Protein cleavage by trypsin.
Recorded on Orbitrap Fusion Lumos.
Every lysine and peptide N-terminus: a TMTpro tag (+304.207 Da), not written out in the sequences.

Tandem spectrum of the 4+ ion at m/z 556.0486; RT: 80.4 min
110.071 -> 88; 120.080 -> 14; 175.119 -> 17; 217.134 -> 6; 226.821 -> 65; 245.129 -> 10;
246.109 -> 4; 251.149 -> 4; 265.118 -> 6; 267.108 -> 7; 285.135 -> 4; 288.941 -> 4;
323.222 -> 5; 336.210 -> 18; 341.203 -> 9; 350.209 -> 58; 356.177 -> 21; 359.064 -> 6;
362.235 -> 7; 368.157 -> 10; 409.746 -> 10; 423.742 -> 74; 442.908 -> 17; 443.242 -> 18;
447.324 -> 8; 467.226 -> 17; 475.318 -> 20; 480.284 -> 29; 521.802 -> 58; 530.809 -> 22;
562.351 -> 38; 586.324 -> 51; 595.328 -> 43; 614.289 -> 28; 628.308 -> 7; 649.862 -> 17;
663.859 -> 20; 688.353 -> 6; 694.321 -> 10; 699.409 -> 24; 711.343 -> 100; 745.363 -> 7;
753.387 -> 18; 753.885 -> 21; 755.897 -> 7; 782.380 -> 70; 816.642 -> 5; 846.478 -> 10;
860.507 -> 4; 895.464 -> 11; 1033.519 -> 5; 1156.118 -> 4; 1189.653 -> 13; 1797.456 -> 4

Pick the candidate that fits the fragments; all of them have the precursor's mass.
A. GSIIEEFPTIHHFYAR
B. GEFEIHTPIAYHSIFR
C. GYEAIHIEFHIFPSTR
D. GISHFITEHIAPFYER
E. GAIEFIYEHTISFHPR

Answer: D

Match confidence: 99%
Fragment matches: y1 = 175.12, y3 = 467.23, y4 = 614.29, y5 = 711.34, y5++ = 356.18, y6 = 782.38, y7 = 895.46, y11++ = 688.35, b1 = 362.24, b2 = 475.32, b3 = 562.35, b4 = 699.41, b4++ = 350.21, b5 = 846.48, b5++ = 423.74, b6++ = 480.28, b7++ = 530.81, b8 = 1189.65, b8++ = 595.33, b9++ = 663.86, b9+++ = 442.91, y5-NH3 = 694.32, b4-H2O++ = 341.20, b7-H2O++ = 521.80, b8-H2O++ = 586.32, a2 = 447.32, int. PF-CO = 217.13, int. PF = 245.13, int. HI = 251.15, int. EH = 267.11, int. HF = 285.14, int. TEH = 368.16, immonium H = 110.07, immonium F = 120.08, b9+++ isotope = 443.24